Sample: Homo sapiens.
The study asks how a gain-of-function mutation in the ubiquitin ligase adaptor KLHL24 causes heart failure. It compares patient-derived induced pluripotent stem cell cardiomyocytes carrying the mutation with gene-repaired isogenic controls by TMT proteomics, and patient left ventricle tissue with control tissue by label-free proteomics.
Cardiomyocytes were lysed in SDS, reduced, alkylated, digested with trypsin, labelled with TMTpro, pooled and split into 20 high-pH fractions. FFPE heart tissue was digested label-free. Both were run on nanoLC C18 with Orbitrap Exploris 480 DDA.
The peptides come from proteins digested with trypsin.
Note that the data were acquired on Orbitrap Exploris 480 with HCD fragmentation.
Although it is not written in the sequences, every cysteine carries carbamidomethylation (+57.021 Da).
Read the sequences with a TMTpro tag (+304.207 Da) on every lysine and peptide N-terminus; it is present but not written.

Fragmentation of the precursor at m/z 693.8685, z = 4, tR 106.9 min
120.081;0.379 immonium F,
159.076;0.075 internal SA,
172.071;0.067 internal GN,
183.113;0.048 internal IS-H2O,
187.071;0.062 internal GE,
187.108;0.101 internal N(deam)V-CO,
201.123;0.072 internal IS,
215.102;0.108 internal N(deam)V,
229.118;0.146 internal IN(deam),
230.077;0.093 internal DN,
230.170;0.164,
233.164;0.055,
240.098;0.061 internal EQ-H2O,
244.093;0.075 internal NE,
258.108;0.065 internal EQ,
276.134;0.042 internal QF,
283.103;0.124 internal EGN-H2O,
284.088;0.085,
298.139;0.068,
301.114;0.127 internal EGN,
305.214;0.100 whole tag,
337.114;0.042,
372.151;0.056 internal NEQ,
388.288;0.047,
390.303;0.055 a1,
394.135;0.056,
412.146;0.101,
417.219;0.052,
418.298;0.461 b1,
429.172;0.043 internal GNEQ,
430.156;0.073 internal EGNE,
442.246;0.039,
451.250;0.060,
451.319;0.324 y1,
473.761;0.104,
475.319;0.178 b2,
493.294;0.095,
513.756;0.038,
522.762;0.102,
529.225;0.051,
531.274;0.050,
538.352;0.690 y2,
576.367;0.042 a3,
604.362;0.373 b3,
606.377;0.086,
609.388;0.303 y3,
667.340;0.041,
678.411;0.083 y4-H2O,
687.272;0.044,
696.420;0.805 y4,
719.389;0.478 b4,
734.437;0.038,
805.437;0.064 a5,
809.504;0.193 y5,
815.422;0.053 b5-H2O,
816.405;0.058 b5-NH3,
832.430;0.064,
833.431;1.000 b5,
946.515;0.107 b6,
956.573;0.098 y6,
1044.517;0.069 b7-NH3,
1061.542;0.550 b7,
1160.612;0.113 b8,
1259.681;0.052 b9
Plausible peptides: {"LGEDNIN(deam)VVEGNEQFISASK": 0.99}
Mods: deamidation on N7
Chemical formula: C108[13C]14H196N26[15N]4O42
Explained intensity: 84%
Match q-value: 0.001
Protein's organism: Bos taurus
Order not shown by the fragments: E10-Q14